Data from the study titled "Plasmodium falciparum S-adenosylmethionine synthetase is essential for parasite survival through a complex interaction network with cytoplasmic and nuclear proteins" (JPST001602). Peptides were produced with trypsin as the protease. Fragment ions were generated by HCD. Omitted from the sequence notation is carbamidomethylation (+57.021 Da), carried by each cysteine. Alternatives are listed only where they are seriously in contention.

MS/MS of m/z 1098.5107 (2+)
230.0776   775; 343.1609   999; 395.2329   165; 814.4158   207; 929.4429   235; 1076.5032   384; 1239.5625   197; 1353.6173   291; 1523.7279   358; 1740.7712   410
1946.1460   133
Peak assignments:
* 395.2329 = y3 +FTK
* 814.4158 = y7
* 929.4429 = y8 +D
* 1076.5032 = y9 +F
* 1239.5625 = y10 +Y
* 1353.6173 = y11 +N
* 1523.7279 = y13 +GI
* 1740.7712 = y15 +GC
* 230.0776 = b2 +ND
* 343.1609 = b3 +I
Call: NDIIGCGINYFDNSAFFTK
Estimated probability: 99%
PTMs: only the fixed ones | Chemical formula: C99H142N24O31S | Calculated mass: 2194.9994 Da | Mass error: +3.4 ppm | Share of listed intensity explained: 97% | Cleavages seen: 10 of 18 | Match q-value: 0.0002 | Precursor neutral mass: 2195.007 Da